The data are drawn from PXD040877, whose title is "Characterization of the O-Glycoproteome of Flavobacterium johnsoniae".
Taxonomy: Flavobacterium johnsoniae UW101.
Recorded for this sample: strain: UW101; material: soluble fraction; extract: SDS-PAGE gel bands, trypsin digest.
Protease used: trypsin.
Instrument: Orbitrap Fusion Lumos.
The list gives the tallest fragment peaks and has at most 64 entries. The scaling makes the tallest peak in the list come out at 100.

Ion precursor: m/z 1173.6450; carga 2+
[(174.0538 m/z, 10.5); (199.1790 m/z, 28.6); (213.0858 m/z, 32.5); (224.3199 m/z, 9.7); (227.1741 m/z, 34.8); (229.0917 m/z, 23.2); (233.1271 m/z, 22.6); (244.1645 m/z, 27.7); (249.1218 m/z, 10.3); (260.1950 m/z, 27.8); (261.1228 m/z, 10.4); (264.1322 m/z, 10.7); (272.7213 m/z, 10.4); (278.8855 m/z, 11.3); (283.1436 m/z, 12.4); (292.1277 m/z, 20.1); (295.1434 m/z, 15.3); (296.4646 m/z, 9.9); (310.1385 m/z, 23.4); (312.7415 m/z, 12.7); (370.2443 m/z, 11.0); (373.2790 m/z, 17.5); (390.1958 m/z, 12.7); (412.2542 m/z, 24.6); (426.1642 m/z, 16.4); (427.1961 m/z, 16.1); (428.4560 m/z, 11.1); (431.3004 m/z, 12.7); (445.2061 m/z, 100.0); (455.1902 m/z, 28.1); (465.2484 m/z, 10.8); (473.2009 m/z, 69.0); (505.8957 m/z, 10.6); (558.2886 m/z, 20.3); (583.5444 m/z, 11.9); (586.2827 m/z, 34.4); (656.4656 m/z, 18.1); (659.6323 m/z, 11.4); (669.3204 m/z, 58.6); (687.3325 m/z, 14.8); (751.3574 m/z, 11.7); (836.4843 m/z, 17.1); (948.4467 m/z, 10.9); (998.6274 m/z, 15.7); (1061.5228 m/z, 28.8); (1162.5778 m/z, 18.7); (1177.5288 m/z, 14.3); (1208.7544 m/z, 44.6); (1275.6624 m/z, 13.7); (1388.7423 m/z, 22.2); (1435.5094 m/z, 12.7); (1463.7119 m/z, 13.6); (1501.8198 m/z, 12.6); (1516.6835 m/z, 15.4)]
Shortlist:
#1 [+26.0157]-EGPYITISNHPLGGIDGILLLK: low, 40%
Observed mass: 2345.275 Da
Identified fragments: b2 at 213.0858, y2 at 260.1950, b3-H2O at 292.1277, b3 at 310.1385, y3 at 373.2790, a4 at 445.2061, b4-H2O at 455.1902, b4 at 473.2009, a5 at 558.2886, b5 at 586.2827, y6 at 656.4656, b6-H2O at 669.3204, b6 at 687.3325, y10 at 998.6274, y12 at 1208.7544